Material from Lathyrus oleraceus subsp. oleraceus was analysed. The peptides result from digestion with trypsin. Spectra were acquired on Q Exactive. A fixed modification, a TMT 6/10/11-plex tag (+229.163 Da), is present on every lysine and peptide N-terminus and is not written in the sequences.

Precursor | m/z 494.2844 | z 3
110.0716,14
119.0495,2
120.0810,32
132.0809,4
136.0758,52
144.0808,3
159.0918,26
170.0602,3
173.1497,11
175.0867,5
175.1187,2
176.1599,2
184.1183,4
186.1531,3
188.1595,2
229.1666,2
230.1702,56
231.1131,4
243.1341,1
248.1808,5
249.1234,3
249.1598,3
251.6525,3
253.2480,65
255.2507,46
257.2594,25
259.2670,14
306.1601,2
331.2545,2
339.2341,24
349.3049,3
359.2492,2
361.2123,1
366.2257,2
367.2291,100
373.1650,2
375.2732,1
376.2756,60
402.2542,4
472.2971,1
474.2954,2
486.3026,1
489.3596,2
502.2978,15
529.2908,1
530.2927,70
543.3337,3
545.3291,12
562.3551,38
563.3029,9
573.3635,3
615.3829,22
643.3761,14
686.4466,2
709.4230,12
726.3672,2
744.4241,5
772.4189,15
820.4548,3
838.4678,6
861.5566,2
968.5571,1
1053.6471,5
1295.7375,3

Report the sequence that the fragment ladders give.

At charge 3+, a precursor m/z of 494.2844 gives a neutral mass of 1479.831 Da.

y-ion ladder, read starting at the C-terminus, from H2O plus a proton (19.018):
y1 376.2756: +357.2578 = K(+229.16)
y2 562.3551: +186.0795 = W
y3 709.4230: +147.0679 = F
y4 838.4678: +129.0448 = E
Beyond the last y ion, up to the whole peptide (MH+): 642.37 = an unread stretch

Reading from the N-terminal end, the b series starts at a proton (1.007):
b1 367.2291: +366.2218 = H with the terminal +229.16
b2 530.2927: +163.0636 = Y
b3 643.3761: +113.0834 = L/I
b4 772.4189: +129.0428 = E
Going from the last b ion to the whole peptide (MH+ minus water): 690.41 = an unread stretch

The spectrum matches HYIEFWK, whose calculated mass is 1479.828 Da. These steps cannot tell L from I.

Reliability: 99%
Fragment annotation:
367.2291 b(1)
530.2927 b(2)
376.2756 y(1)
230.1702 whole tag
136.0758 Imm-Y
562.3551 y(2)
120.0810 Imm-F
159.0918 Imm-W
339.2341 a(1)
615.3829 a(3)
772.4189 b(4)
502.2978 a(2)
643.3761 b(3)
110.0716 Imm-H
709.4230 y(3)
545.3291 y(2)-NH3
838.4678 y(4)
744.4241 a(4)
184.1183 b(1)^2+
820.4548 y(4)-H2O
359.2492 y(1)-NH3
243.1341 internal IE